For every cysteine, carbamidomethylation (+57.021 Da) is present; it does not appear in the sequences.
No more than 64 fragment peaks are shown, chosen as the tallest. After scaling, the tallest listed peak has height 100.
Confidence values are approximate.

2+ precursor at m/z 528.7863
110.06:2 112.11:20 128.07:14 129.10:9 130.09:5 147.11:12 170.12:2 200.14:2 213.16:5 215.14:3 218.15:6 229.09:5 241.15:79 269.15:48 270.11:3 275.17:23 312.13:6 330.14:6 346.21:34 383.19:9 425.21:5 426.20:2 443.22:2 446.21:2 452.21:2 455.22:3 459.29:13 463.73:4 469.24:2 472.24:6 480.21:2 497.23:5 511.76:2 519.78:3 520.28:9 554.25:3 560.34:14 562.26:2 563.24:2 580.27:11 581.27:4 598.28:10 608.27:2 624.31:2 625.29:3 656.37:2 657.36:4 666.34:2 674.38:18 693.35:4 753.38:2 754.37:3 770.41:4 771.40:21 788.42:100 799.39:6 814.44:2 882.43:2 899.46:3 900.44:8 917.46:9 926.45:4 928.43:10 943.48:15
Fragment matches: {"a1": 112.11, "y1-18": 129.10, "y1-17": 130.09, "y1": 147.11, "y2-18": 200.14, "int(TI)": 215.14, "y2": 218.15, "int(NN)": 229.09, "a2": 241.15, "b2": 269.15, "y3": 275.17, "int(NNT-18)": 312.13, "int(NNT)": 330.14, "y4": 346.21, "b3": 383.19, "int(NNTI)": 443.22, "y5": 459.29, "a4": 469.24, "b4-17": 480.21, "b4": 497.23, "precursor-18^2": 519.78, "precursor-17^2": 520.28, "y6": 560.34, "b5-18": 580.27, "b5": 598.28, "y7-18": 656.37, "y7-17": 657.36, "y7": 674.38, "b6-18": 693.35, "y8-18": 770.41, "y8-17": 771.40, "y8": 788.42, "y9-18": 899.46, "y9-17": 900.44, "y9": 917.46}
Interpretation: (+26.02)-IENNTIAGAK (favoured)

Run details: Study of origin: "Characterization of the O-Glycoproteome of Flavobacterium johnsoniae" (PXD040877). The origin of the sample is Flavobacterium johnsoniae UW101. Recorded for this sample: strain: UW101; extract: SDS-PAGE gel bands, trypsin digest. Digestion of the proteins employed trypsin. The instrument in this experiment was Orbitrap Fusion Lumos.